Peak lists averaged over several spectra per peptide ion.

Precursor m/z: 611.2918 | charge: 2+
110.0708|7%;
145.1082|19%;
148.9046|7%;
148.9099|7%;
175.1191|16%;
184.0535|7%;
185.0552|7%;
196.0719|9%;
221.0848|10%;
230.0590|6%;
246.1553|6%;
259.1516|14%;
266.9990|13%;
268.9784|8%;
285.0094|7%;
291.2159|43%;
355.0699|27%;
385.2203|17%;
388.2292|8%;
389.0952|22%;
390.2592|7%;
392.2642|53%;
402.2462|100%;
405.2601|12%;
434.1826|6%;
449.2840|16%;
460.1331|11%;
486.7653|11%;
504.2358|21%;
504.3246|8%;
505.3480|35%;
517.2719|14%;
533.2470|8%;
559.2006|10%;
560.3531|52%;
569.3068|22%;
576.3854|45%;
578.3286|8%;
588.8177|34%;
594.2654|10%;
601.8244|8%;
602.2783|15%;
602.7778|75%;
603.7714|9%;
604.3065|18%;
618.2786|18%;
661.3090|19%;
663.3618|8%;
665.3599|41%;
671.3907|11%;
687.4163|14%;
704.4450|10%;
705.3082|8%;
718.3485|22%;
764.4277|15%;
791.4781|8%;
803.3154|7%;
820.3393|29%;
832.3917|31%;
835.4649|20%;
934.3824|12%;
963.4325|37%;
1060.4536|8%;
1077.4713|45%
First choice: [+144.1021]-NMNNSDNIR
Match confidence: almost certain, 99%
Alternative assignments: none close
Mods: an iTRAQ 4-plex tag on the N-terminus; Molecular formula: C44[13C]3H80N17[15N]O18S; Share of listed intensity explained: 37%; Cleavages seen: 8 of 8; Order taken from the database: none
Peak assignments: y1 (175.1191) | y3 (402.2462) | y4 (517.2719) | y5 (604.3065) | y6 (718.3485) | y7 (832.3917) | y8 (963.4325) | b1 (259.1516) | b3 (504.2358) | b4 (618.2786) | b5 (705.3082) | b6 (820.3393) | b7 (934.3824) | y3-NH3 (385.2203) | b6-NH3 (803.3154) | p-NH3²⁺ (602.7778) | cleaved tag (145.1082)

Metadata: Origin (species): Plasmodium falciparum. Fragmentation technique: HCD.